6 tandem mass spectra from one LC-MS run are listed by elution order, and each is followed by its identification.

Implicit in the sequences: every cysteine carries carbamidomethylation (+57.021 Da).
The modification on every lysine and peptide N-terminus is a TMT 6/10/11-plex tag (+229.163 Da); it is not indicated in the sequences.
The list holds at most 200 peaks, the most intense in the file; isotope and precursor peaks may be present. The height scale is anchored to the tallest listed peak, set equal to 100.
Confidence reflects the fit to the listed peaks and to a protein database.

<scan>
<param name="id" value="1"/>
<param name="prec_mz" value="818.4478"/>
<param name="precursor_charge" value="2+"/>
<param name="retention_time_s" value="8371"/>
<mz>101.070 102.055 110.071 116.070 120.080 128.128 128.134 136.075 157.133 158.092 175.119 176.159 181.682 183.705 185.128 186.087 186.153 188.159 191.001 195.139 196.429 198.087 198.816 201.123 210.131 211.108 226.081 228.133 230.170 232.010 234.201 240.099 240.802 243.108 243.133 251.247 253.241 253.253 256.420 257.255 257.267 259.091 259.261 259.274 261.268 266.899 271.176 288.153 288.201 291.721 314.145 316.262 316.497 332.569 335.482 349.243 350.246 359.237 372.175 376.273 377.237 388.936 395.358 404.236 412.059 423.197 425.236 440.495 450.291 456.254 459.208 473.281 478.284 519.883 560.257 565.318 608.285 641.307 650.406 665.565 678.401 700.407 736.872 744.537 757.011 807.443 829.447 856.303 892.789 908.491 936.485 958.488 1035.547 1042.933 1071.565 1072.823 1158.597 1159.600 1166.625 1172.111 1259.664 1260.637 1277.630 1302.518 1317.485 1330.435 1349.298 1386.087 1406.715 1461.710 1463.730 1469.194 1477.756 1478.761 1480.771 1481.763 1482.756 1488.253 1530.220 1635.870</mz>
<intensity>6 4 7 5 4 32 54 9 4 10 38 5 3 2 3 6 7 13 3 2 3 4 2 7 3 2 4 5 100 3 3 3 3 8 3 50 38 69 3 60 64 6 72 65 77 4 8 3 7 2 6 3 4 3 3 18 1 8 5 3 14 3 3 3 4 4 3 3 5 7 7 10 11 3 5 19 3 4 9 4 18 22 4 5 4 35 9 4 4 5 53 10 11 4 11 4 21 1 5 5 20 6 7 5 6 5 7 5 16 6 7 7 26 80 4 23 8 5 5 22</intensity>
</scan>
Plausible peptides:
1) FTSLEEVQNAIR [99%]
Elemental formula: C69[13C]4H119N18[15N]O23; Precursor mass error: -1.2 ppm; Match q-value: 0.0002; Organism: Mytilus galloprovincialis; Precursor neutral mass: 1634.881 Da
Fragment annotation:
101.07 → imm. Q
102.06 → imm. E
120.08 → imm. F
128.13 → reporter
128.13 → reporter
158.09 → y1-NH3
175.12 → y1
230.17 → tag ion
271.18 → y2-NH3
288.20 → y2
314.15 → int(QNA)
349.24 → a1
350.25 → a1 isotope
359.24 → y3
372.18 → int(LEE)
377.24 → b1
450.29 → a2
456.25 → y4-NH3
459.21 → int(SLEE)
473.28 → y4
478.28 → b2
565.32 → b3
650.41 → a4
678.40 → b4
700.41 → y6
807.44 → b5
829.45 → y7
908.49 → a6
936.49 → b6
958.49 → y8
1035.55 → b7
1071.57 → y9
1158.60 → y10
1159.60 → y10 isotope
1259.66 → y11
1260.64 → b9-NH3
1277.63 → b9

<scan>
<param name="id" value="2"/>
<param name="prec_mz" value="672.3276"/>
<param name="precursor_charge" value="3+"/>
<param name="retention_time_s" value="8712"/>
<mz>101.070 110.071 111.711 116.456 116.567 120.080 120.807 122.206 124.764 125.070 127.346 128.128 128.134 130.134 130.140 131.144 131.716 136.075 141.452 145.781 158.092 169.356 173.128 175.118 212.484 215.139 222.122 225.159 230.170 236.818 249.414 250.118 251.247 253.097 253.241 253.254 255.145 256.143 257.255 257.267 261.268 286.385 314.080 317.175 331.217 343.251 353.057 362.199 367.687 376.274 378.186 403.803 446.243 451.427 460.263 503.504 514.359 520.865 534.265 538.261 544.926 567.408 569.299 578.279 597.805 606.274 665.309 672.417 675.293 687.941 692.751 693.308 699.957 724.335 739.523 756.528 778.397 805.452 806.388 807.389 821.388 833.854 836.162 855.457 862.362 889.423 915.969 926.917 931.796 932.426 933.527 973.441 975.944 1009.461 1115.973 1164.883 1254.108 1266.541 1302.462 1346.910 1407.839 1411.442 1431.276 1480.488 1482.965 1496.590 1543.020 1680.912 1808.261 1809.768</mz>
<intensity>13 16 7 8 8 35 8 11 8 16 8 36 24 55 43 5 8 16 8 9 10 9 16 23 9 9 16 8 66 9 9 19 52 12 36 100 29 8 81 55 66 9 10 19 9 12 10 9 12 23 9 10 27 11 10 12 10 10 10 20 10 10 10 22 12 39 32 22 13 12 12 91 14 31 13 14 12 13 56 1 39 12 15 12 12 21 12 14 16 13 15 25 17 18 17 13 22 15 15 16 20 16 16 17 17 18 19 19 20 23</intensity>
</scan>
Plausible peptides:
1) TDCSLTVSTPWESFR [99%]
Elemental formula: C85[13C]4H136N21[15N]O29S; Precursor mass error: -2.9 ppm; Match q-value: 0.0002; Organism: Mytilus galloprovincialis; Precursor neutral mass: 2013.961 Da
Fragment annotation:
120.08 → imm. F
128.13 → reporter
128.13 → reporter
130.13 → reporter
130.14 → reporter
131.14 → reporter
158.09 → y1-NH3
175.12 → y1
230.17 → tag ion
331.22 → b1
446.24 → b2
538.26 → y4
578.28 → a3
606.27 → b3
665.31 → a4
675.29 → b4-H2O
693.31 → b4
724.34 → y5
778.40 → a5
806.39 → b5
807.39 → b5 isotope
821.39 → y6
889.42 → b6-H2O
1009.46 → y8

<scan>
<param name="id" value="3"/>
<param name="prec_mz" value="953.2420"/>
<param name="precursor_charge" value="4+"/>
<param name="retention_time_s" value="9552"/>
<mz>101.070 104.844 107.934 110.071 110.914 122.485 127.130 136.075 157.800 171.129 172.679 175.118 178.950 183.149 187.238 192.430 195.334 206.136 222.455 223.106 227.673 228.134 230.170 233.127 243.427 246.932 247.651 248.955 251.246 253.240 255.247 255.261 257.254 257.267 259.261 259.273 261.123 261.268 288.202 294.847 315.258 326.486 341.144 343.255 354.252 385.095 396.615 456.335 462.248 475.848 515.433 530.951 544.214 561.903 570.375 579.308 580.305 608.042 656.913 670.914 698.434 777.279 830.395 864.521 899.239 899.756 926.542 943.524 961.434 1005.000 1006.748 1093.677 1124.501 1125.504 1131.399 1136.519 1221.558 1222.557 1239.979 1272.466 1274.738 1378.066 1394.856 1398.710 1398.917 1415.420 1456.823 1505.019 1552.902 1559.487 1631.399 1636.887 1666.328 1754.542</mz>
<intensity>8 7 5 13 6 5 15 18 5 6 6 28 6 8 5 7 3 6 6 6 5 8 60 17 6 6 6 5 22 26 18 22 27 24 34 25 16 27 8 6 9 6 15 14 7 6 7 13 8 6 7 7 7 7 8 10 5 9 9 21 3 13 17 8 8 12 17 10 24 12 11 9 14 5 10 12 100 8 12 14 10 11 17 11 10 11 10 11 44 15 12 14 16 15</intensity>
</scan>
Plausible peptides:
1) LLNQLDGKPDQPINLQNNDPYMYSYEIR [90%]
Elemental formula: C164[13C]8H267N41[15N]2O52S; Precursor mass error: -2.9 ppm; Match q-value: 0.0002; Organism: Mytilus galloprovincialis; Precursor neutral mass: 3808.939 Da
Fragment annotation:
101.07 → imm. Q
127.13 → reporter
136.08 → imm. Y
175.12 → y1
230.17 → tag ion
288.20 → y2
315.26 → a1
341.14 → int(PDQ)
343.26 → b1
456.34 → b2
570.38 → b3
670.91 → b8 2+
698.43 → b4
830.40 → y6
926.54 → b6
961.43 → y7
1124.50 → y8
1125.50 → y8 isotope
1221.56 → y9
1222.56 → y9 isotope
1552.90 → b10

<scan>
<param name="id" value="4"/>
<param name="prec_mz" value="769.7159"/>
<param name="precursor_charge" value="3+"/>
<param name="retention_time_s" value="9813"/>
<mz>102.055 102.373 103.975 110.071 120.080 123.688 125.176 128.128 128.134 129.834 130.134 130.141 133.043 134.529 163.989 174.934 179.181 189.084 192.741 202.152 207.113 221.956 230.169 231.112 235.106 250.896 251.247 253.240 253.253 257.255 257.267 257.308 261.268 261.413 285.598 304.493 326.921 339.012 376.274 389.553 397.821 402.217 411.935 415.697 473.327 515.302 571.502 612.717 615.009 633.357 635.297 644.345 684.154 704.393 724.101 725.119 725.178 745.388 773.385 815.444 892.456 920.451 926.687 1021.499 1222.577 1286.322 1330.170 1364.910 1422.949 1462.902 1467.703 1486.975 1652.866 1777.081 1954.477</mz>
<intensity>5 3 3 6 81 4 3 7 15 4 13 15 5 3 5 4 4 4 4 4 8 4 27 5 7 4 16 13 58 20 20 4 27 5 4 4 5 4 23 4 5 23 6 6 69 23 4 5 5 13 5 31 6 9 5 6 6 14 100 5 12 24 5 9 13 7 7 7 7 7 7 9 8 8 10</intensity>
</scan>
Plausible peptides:
1) GDIEEFTSNFSFACPK [99%]
Elemental formula: C98[13C]8H157N21[15N]2O32S; Precursor mass error: -1.6 ppm; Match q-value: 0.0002; Precursor neutral mass: 2306.126 Da
Fragment annotation:
102.06 → imm. E
120.08 → imm. F
128.13 → reporter
128.13 → reporter
130.13 → reporter
130.14 → reporter
133.04 → imm. C(cam)
207.11 → int(FS-CO)
230.17 → tag ion
235.11 → int(FS)
376.27 → y1
402.22 → b2
473.33 → y2
515.30 → b3
633.36 → y3
644.35 → b4
704.39 → y4
745.39 → a5
773.39 → b5
892.46 → a6
920.45 → b6
1021.50 → b7
1222.58 → b9

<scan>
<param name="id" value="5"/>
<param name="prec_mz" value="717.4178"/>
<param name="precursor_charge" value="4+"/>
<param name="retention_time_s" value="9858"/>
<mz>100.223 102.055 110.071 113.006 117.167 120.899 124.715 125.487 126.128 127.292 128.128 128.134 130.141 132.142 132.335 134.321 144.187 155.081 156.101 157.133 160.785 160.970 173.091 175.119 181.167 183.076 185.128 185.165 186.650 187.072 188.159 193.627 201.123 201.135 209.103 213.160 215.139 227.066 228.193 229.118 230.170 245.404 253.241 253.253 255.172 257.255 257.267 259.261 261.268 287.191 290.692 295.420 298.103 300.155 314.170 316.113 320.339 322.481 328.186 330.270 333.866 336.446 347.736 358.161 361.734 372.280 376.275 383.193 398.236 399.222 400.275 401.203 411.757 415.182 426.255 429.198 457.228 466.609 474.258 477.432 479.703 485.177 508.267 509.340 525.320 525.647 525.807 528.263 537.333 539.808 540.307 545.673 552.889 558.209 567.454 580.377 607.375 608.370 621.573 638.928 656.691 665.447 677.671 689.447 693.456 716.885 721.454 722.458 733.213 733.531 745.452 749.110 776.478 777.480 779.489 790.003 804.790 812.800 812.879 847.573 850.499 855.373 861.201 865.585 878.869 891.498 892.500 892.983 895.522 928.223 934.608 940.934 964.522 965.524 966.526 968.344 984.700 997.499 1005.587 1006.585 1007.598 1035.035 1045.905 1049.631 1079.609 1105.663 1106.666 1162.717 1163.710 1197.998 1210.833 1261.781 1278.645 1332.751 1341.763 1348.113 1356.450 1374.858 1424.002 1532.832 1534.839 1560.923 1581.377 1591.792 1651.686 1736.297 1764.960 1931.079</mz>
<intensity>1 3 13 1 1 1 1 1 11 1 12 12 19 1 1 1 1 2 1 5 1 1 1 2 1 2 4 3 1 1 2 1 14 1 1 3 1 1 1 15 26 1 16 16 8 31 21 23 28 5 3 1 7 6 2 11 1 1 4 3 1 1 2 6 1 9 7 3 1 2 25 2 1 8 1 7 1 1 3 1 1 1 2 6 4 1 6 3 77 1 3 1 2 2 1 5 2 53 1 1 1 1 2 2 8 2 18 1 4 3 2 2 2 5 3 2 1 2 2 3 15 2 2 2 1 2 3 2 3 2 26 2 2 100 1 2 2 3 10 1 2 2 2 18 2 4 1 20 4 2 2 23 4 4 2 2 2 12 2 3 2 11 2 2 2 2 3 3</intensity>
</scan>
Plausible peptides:
1) GLHALEDIVEADIVIDSNKK [99%]
Elemental formula: C119[13C]12H219N28[15N]3O39; Precursor mass error: +0.0 ppm; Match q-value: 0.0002; Organism: Mytilus galloprovincialis; Precursor neutral mass: 2865.642 Da
Fragment annotation:
102.06 → imm. E
110.07 → imm. H
126.13 → reporter
128.13 → reporter
128.13 → reporter
130.14 → reporter
157.13 → int(AL-CO)
185.13 → int(AL)
185.17 → int(IV-CO)
187.07 → int(AD)
201.12 → int(DI-CO)
209.10 → int(HA)
213.16 → int(IV)
229.12 → int(DI)
230.17 → tag ion
287.19 → b1
298.10 → int(EAD-H2O)
300.16 → int(VEA)
314.17 → int(ALE)
316.11 → int(EAD)
328.19 → int(DIV)
358.16 → int(LED)
372.28 → a2
376.28 → y1
399.22 → int(ADIV)
400.28 → b2
415.18 → int(VEAD)
429.20 → int(ALED)
457.23 → int(EDIV)
474.26 → b7-H2O 2+
509.34 → a3
525.32 → y5 2+
537.33 → b3
539.81 → b8 2+
580.38 → a4
608.37 → b4
693.46 → a5
721.45 → b5
722.46 → b5 isotope
733.53 → y2
745.45 → y9 2+
847.57 → y3
850.50 → b6
934.61 → y4
965.52 → b7
966.53 → b7 isotope
1049.63 → y5
1162.72 → y6
1163.71 → y6 isotope
1261.78 → y7
1374.86 → y8
1560.92 → y10

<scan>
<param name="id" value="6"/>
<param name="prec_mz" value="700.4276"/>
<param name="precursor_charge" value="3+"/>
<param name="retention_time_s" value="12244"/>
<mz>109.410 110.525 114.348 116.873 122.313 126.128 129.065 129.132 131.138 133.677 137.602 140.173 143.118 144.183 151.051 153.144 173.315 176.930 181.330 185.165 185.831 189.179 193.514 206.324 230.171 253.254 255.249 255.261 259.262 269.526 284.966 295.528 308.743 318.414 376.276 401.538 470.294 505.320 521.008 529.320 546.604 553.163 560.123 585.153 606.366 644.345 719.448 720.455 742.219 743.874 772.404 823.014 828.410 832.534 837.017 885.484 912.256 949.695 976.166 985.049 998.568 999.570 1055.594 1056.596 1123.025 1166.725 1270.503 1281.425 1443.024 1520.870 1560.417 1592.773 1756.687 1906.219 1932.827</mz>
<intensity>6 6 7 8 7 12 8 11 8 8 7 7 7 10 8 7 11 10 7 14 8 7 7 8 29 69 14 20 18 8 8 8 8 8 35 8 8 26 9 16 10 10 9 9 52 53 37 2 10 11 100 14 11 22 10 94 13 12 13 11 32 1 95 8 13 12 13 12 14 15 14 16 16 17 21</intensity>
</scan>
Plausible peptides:
1) GLEDQLLGIVILTEK [99%]
Elemental formula: C90[13C]8H169N19[15N]2O28; Precursor mass error: -2.2 ppm; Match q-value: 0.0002; Organism: Mytilus galloprovincialis; Precursor neutral mass: 2098.261 Da
Fragment annotation:
126.13 → reporter
129.13 → reporter
131.14 → reporter
230.17 → tag ion
376.28 → y1
505.32 → y2
529.32 → b3
606.37 → y3
644.35 → b4
719.45 → y4
720.46 → y4 isotope
772.40 → b5
832.53 → y5
885.48 → b6
998.57 → b7
999.57 → b7 isotope
1055.59 → b8
1056.60 → b8 isotope

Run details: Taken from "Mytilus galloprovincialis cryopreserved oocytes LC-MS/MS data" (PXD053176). Organism: Mytilus galloprovincialis. Peptides were produced with trypsin as the protease. Tandem mass spectra were obtained on LTQ Orbitrap Elite.